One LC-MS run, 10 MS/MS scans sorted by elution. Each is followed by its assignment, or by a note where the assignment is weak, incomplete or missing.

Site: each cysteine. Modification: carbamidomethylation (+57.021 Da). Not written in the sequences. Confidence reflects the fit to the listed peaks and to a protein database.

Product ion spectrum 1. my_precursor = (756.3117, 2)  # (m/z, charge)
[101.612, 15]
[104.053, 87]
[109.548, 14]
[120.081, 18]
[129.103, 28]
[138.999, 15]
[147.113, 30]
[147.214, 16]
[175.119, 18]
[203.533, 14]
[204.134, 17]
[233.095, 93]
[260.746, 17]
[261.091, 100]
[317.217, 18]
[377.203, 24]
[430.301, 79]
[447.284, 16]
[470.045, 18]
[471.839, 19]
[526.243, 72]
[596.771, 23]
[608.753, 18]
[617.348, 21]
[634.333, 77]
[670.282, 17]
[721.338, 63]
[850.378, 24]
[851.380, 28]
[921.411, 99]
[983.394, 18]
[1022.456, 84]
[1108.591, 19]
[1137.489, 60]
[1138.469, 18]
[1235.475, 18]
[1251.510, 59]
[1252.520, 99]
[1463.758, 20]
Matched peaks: y1 (147.113), y3 (377.203), y6 (721.338), y7 (850.378), y8 (921.411), y9 (1022.456), y10 (1137.489), b2 (261.091), y1-H2O (129.103), a2 (233.095), M immonium (104.053)
Peptide: MQ(deam)NDTAENETTEK
Certainty: medium, 80%
Could also be: MQN(deam)DTAENETTEK - very low, 20%
Same sequence; the site is what is uncertain.
Organism: Homo sapiens

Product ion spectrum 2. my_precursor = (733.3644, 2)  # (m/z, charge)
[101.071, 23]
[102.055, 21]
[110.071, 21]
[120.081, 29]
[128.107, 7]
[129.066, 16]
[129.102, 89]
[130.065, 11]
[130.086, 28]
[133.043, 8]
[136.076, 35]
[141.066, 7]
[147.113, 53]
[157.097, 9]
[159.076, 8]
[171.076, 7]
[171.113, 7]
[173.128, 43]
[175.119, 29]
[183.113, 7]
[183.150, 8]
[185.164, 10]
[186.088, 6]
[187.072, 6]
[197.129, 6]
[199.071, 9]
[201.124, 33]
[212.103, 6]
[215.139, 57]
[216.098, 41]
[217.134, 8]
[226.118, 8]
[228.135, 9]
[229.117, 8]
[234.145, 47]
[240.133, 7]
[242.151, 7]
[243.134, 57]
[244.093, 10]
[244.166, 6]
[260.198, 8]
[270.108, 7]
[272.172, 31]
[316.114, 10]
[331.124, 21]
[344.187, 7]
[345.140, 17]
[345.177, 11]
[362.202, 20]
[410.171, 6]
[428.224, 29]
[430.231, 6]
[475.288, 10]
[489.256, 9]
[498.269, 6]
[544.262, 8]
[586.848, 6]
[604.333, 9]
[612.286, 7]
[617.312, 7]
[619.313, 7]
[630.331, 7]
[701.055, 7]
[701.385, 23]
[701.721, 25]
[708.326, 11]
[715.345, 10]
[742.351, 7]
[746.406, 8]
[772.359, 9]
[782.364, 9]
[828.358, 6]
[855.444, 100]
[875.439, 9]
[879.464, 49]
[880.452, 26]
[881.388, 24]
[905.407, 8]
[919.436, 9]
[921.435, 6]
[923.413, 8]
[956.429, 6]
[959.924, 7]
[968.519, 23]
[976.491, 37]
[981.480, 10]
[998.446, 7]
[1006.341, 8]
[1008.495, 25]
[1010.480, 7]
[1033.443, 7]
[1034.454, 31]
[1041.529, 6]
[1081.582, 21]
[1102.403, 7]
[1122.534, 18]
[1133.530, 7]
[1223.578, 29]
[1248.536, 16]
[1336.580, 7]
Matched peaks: y1 (147.113), y2 (234.145), y3 (362.202), y4 (475.288), y5 (604.333), y7 (879.464), y8 (1008.495), y9 (1122.534), y10 (1223.578), b2 (243.134), b3 (344.187), y1-H2O (129.102), y1-NH3 (130.086), y3-NH3 (345.177), a2 (215.139), ETN internal (345.140), Q immonium (101.071), E immonium (102.055), F immonium (120.081)
Peptide: LETNEFQQ(deam)LQSK
Certainty: fairly high, 90%
Could also be: LETNEFQ(deam)QLQSK - very low, 10%
Same sequence; the site is what is uncertain.
Modifications: deamidation on Q8 | Organism: Homo sapiens | Residues whose order the peaks leave open: L1-E2, F6-Q7

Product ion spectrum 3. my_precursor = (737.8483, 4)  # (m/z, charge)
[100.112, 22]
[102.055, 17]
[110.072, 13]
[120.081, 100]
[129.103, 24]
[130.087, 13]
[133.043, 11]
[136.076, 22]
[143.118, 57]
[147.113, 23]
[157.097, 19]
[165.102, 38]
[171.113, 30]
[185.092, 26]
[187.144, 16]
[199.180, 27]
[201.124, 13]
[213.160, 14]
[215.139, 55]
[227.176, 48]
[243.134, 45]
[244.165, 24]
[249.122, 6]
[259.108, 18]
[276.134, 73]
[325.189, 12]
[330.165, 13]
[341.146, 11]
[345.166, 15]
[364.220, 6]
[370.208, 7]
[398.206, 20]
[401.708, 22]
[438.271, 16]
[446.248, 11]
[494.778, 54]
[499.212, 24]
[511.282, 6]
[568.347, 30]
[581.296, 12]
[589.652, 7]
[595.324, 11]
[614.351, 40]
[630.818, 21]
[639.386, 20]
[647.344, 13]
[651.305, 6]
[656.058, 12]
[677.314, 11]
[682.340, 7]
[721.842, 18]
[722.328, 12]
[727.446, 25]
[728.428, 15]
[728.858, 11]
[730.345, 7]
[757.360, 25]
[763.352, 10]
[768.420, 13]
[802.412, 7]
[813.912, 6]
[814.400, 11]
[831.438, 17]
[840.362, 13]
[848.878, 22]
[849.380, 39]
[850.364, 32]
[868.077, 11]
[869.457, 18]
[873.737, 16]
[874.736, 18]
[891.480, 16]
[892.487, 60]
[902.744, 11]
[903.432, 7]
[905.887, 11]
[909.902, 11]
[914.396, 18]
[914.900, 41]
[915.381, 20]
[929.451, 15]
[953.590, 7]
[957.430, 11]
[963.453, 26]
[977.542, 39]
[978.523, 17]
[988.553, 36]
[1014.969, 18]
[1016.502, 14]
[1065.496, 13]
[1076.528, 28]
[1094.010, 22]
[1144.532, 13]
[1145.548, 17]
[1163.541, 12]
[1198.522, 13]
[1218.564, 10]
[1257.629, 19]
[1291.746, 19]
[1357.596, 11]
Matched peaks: y1 (147.113), y6 (647.344), y13^2 (721.842), y14^2 (757.360), y15^2 (813.912), y19^2 (1014.969), y20^2 (1065.496), y21^2 (1094.010), y22^2 (1144.532), y22^3 (763.352), y25^3 (873.737), y26^3 (902.744), y26^4 (677.314), b2 (243.134), b3 (330.165), y1-H2O (129.103), y1-NH3 (130.087), b17-H2O^2 (848.878), a2 (215.139), E immonium (102.055), H immonium (110.072), F immonium (120.081), b17-H2O^2 M+1 (849.380)
Peptide: LESPSFTGTGDTEIAHATEDLENNGSKK
Certainty: fairly high, 90%
Could also be: none
Modifications: none | Organism: Homo sapiens | Residues whose order the peaks leave open: L1-E2, P4-F6, G10-E13, H16-E22, N23-K27

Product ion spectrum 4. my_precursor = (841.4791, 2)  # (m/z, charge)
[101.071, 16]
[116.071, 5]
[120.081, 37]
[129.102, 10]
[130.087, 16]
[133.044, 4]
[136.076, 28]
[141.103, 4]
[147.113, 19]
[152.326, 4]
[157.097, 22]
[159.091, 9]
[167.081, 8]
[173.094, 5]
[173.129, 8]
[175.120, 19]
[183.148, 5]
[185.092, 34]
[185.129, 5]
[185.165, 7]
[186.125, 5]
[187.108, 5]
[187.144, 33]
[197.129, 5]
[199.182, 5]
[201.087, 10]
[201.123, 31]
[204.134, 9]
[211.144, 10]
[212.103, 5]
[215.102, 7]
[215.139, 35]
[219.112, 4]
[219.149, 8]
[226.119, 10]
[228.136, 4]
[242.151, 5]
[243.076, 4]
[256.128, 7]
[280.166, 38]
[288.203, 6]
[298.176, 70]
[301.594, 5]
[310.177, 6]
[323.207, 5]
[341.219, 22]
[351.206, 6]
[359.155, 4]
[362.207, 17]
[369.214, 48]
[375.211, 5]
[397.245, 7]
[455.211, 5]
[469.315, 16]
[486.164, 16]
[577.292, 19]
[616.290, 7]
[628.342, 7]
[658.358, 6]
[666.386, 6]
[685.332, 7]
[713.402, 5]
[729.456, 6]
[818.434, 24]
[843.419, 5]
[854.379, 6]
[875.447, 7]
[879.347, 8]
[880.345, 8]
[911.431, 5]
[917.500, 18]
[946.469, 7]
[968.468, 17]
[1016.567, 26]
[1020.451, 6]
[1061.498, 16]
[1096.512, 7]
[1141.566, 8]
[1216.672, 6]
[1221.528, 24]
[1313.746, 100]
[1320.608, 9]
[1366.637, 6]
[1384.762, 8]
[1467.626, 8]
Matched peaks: y1 (147.113), y2 (204.134), y4 (362.207), y7 (577.292), y9 (818.434), y10 (917.500), y11 (1016.567), y13 (1216.672), y14 (1313.746), y15 (1384.762), b2 (185.092), b3 (298.176), b4 (369.214), b7 (666.386), y1-H2O (129.102), y1-NH3 (130.087), y2-H2O (186.125), y2-NH3 (187.108), b2-H2O (167.081), b3-H2O (280.166), b4-H2O (351.206), a2 (157.097), a4 (341.219), SL-CO internal (173.129), LA internal (185.129), SL internal (201.123), LQ internal (242.151), APS internal (256.128), PSLV internal (397.245), Q immonium (101.071)
Peptide: PSLAPSLVVLQGSAGTGK
Certainty: high, 99%
Could also be: none
Modifications: none | Organism: Homo sapiens | Residues whose order the peaks leave open: P1-S2, S6-L7, L10-Q11, G12-A14, G15-T16

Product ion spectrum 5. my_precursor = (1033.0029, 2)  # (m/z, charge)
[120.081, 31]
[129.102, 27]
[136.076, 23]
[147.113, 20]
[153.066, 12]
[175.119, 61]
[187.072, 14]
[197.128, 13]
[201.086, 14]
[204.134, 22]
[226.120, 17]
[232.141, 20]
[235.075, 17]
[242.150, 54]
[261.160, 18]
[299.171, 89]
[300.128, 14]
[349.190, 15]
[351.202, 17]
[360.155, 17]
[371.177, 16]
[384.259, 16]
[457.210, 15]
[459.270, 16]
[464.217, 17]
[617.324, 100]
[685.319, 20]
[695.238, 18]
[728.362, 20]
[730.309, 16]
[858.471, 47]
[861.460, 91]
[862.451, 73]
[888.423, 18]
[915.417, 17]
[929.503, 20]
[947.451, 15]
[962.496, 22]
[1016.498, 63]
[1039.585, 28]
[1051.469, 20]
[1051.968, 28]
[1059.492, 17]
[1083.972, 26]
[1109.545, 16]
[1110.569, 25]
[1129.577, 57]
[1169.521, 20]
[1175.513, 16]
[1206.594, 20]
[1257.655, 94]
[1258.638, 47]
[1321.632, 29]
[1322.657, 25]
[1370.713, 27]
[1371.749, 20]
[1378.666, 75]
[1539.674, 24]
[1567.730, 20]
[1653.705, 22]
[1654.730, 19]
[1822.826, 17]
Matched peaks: y1 (175.119), y2 (232.141), y4 (459.270), y8 (861.460), y9 (962.496), y12 (1321.632), y13 (1378.666), y17 (1822.826), b2 (242.150), b3 (299.171), y11-H2O (1206.594), PDF internal (360.155), F immonium (120.081)
Peptide: LQGINCGPDFTPSFANLGR isolated at M+1
Certainty: medium, 75%
Could also be: LQGIN(deam)CGPDFTPSFANLGR - very low, 15%
A deamidated peptide is hard to tell from a heavier isotope of the unmodified one.
Organism: Homo sapiens

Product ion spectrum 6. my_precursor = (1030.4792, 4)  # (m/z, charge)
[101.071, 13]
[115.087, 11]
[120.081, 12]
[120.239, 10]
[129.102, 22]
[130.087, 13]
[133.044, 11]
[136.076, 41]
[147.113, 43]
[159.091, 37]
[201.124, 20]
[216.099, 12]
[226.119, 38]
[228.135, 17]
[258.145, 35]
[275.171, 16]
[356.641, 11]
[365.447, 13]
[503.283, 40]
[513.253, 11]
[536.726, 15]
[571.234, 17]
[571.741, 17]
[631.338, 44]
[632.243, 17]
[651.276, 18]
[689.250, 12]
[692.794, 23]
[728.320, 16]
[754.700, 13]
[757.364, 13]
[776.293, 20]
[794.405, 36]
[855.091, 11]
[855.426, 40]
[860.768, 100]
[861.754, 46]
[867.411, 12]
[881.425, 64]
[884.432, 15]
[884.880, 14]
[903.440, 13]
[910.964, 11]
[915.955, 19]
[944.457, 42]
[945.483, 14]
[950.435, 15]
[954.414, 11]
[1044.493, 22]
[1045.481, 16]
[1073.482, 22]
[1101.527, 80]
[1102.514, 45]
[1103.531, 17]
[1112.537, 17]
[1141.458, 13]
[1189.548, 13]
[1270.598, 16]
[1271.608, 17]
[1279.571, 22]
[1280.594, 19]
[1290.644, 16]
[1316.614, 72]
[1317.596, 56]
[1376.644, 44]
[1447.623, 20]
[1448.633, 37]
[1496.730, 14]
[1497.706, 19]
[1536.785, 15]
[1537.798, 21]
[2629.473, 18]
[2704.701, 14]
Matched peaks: y1 (147.113), y2 (275.171), y4 (503.283), y5 (631.338), y6 (794.405), y7 (881.425), y8 (1044.493), y9 (1101.527), y11 (1316.614), b3 (216.099), b6 (632.243), b8 (776.293), y1-H2O (129.102), y1-NH3 (130.087), y2-NH3 (258.145), y16-NH3^2 (950.435), y22-H2O^2 (1270.598), b13-H2O (1141.458), a2 (101.071), GPA internal (226.119), C(cam) immonium (133.044), Y immonium (136.076)
Peptide: AGSCQQGSGPAASAATASPQLSSEIENLMSQGYSYQDIQK isolated at M+1
Certainty: low, 50%
Could also be: AGSCQQGSGPAASAATASPQLSSEIENLMSQ(deam)GYSYQDIQK - very low, 35%
Organism: Homo sapiens

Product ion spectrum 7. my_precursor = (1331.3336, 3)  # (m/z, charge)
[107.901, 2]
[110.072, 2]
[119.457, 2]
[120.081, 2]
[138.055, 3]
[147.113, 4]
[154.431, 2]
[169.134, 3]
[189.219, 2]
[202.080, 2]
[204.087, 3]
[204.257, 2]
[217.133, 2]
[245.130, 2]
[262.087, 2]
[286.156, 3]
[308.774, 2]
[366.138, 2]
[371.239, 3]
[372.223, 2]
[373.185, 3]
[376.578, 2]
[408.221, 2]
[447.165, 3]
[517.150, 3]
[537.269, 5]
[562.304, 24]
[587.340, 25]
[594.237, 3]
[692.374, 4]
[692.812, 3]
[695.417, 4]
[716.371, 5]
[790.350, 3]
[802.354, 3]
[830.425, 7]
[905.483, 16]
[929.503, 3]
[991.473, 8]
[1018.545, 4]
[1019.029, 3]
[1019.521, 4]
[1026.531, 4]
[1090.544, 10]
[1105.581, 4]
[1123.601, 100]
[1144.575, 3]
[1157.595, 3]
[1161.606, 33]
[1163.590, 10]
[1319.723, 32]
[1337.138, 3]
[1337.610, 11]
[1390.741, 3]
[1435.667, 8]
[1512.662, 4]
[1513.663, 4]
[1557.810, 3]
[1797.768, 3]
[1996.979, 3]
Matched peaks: y1 (147.113), y5 (587.340), y6 (716.371), y7 (830.425), y8 (929.503), y9 (1026.531), y10 (1123.601), y10^2 (562.304), y12 (1319.723), y13 (1390.741), b7 (692.374), b9 (905.483), b10 (1019.521), b11 (1090.544), b12 (1161.606), b19 (1996.979), b25^2 (1337.138), y10-H2O (1105.581), b11-NH3^2 (537.269), b12-NH3 (1144.575), PF-CO internal (217.133), PF internal (245.130), PFQ internal (373.185), PPVN internal (408.221), H immonium (110.072), F immonium (120.081)
Peptide: PLHSSGINVNAAPFQSM(ox)QTVFNMNAPVPPVNEPETLK
Certainty: low, 60%
Could also be: PLHSSGINVNAAPFQSMQTVFNM(ox)NAPVPPVNEPETLK - very low, 30%
Same sequence; the site is what is uncertain.
Organism: Homo sapiens

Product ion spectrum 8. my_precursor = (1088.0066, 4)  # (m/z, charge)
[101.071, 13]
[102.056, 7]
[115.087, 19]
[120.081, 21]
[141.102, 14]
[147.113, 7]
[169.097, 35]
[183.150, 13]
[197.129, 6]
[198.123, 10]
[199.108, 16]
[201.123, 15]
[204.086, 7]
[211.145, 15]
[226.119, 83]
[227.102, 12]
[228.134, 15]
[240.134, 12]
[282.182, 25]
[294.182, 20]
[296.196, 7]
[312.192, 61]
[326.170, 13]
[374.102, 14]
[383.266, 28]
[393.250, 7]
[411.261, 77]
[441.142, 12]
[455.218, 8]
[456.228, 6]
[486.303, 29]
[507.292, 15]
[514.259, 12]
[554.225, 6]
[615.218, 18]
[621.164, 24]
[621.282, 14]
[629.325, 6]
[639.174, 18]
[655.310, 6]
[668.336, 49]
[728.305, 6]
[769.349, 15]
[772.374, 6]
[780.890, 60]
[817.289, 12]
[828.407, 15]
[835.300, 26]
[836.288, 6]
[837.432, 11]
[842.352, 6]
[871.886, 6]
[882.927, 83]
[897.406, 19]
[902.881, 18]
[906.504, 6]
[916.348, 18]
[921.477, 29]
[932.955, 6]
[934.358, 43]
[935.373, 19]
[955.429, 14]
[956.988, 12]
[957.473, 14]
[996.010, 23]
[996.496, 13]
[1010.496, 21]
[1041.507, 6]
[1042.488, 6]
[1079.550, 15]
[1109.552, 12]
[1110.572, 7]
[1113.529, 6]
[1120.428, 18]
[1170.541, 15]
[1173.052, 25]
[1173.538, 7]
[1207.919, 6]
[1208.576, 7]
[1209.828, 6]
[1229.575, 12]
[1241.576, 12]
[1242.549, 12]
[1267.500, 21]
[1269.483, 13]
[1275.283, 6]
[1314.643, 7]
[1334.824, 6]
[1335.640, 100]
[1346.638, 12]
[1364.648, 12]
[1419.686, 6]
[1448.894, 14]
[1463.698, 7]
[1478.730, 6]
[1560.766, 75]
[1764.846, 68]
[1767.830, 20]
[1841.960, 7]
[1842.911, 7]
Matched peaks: y1 (147.113), y2 (294.182), y5 (655.310), y6 (769.349), y7 (897.406), y8 (1010.496), y9 (1109.552), y11 (1335.640), y11^2 (668.336), y12 (1463.698), y13 (1560.766), y13^2 (780.890), y14^2 (837.432), y16 (1841.960), y16^2 (921.477), y17^2 (956.988), b5 (639.174), b7 (835.300), b8 (934.358), b10 (1120.428), b11 (1267.500), y13-NH3^2 (772.374), b3-H2O (374.102), b5-H2O (621.164), b7-H2O (817.289), b8-H2O (916.348), a1 (102.056), APA internal (240.134), PAL internal (282.182), PVV internal (296.196), PEV internal (326.170), CPVV internal (456.228), PALPQ internal (507.292), PCQND internal (615.218), PVVGEF internal (629.325), PCQNDI internal (728.305), Q immonium (101.071), F immonium (120.081)
Peptide: EM(ox)DSCPVVGEFPCQNDINLSQAPALPQPEVIQNMTEFK
Certainty: fairly high, 90%
Could also be: none
Modifications: oxidation on M2 | Organism: Homo sapiens | Residues whose order the peaks leave open: E1-C5, P6-V7, G9-E10, P12-Q21, P23-A24, P28-E29, M34-E36

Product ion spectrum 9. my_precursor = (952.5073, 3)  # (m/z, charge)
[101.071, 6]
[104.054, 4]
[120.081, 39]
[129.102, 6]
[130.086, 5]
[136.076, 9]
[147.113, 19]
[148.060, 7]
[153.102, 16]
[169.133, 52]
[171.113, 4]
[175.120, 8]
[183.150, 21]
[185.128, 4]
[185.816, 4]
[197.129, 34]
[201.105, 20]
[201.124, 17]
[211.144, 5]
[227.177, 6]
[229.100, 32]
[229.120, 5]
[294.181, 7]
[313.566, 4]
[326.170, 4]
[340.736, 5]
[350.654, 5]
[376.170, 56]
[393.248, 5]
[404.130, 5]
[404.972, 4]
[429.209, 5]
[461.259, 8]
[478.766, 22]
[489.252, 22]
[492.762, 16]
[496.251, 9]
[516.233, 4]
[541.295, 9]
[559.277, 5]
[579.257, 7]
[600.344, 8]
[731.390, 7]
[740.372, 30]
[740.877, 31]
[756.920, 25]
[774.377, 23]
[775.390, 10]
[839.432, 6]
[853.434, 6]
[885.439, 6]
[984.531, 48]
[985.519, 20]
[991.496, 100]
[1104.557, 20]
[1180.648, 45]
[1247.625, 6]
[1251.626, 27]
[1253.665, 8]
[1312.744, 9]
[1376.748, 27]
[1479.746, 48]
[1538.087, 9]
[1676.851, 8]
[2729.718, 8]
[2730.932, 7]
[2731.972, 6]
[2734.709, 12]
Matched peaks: y1 (147.113), y5 (579.257), y9 (991.496), y9^2 (496.251), y10 (1104.557), y11 (1251.626), y13 (1479.746), y13^2 (740.372), b2 (197.129), b4 (393.248), b7 (774.377), b9 (984.531), b11 (1180.648), b13 (1376.748), y1-H2O (129.102), y1-NH3 (130.086), y7-H2O (775.390), b8-H2O (853.434), a2 (169.133), PI-CO internal (183.150), PM-CO internal (201.105), PI internal (211.144), PM internal (229.100), PVP internal (294.181), PMF internal (376.170), PMFL internal (489.252), M immonium (104.054), F immonium (120.081), y13^2 M+1 (740.877)
Peptide: VPVPFSM(ox)PIPVPVPMFLPTTLESTDK
Certainty: fairly high, 90%
Could also be: none
Modifications: oxidation on M7 | Organism: Homo sapiens | Residues whose order the peaks leave open: V1-P2, V3-P4, F5-M7, P8-I9, P10-V11, P12-V13, P14-M15, P18-L21, E22-D25

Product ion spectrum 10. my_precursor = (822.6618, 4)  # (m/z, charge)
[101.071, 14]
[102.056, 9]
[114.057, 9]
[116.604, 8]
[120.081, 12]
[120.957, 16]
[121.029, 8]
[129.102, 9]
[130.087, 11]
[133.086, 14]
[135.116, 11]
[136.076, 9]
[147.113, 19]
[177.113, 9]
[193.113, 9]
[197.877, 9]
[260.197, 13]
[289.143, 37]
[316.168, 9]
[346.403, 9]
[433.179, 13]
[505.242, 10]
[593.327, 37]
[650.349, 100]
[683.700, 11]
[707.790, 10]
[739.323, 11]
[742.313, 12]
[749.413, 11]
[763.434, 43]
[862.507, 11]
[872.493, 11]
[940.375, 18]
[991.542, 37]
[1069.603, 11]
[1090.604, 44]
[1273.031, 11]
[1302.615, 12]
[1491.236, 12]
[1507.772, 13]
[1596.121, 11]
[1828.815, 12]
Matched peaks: y1 (147.113), y2 (260.197), y5 (593.327), y6 (650.349), y7 (763.434), y8 (862.507), y9 (991.542), y10 (1090.604), b10 (940.375), y1-H2O (129.102), y1-NH3 (130.087), ALM internal (316.168), Q immonium (101.071), E immonium (102.056), F immonium (120.081)
Peptide: M(ox)FQSTAGSGGVQEDALMAVSTLVEVLGGEFLK
Certainty: medium, 80%
Could also be: MFQSTAGSGGVQEDALM(ox)AVSTLVEVLGGEFLK - very low, 10%
Same sequence; the site is what is uncertain.
Organism: Homo sapiens

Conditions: Sample organism: Homo sapiens. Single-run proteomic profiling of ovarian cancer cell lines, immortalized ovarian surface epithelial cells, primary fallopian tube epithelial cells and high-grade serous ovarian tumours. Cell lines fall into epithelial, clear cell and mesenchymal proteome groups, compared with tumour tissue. Sample conditions: material: cell line; strain: IOSE7675. enzyme=trypsin. Fragmentation method: HCD.